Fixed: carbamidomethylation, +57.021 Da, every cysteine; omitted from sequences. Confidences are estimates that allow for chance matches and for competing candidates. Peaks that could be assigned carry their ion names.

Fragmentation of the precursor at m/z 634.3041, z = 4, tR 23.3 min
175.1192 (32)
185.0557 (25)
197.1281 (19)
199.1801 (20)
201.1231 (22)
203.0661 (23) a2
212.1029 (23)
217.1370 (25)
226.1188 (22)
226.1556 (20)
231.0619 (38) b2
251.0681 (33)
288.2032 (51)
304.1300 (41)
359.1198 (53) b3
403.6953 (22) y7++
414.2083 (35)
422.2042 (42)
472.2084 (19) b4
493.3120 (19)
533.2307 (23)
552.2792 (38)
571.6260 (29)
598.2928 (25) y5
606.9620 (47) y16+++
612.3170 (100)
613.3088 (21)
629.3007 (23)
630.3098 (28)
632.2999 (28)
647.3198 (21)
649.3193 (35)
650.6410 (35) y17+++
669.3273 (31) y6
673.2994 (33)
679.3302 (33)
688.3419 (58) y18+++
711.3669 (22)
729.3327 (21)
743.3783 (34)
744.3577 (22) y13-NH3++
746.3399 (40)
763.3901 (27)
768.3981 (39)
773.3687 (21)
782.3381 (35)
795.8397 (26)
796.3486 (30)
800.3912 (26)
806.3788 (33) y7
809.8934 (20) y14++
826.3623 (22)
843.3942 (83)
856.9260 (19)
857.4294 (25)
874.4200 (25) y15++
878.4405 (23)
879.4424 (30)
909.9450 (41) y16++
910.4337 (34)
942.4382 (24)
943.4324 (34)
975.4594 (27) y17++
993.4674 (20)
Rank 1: DDQLLMAENEKQEALHAAHNEK
Confidence: fairly confident, 90%
Formula: C105H168N32O39S
Matched intensity: 26%
Bonds covered: 10 of 21
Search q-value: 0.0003
Protein: Rootletin-like coiled-coil domain-containing protein (pdam_00009995, A0A3M6V0K0)
Observed mass: 2533.187 Da
Order taken from the database: N9-L15, A18-K22

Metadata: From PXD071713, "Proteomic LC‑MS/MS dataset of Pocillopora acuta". Material from Pocillopora acuta was analysed. Conditions of this sample: material: whole larvae (pool of 10); time: planula larva. Peptides were generated by digestion with trypsin. How were the spectra acquired? On Q Exactive HF, using HCD.